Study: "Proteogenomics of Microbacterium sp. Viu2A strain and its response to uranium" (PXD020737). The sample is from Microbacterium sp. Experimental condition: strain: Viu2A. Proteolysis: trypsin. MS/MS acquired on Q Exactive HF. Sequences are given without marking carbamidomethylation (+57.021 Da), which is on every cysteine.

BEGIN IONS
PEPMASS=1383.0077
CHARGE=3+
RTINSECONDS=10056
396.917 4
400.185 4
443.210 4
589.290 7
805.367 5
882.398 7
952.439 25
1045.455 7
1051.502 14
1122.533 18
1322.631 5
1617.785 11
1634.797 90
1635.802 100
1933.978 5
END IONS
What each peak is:
mz,ion
589.29,y_5
805.37,y_7 +TD
952.44,y_8 +F
1051.50,y_9 +V
1122.53,y_10 +A
1634.80,y_15
1933.98,y_18 +DAI
882.40,b_8
1045.46,b_9 +Y
1617.79,y_15-NH3
443.21,internal EVDV
1635.80,y_15 13C
Top hit: FYATQEAAYADLLSNEVDVIDAIPTNSLAVFTDELGDR
Assignment confidence: low, 60%
Observed mass: 4146.001 Da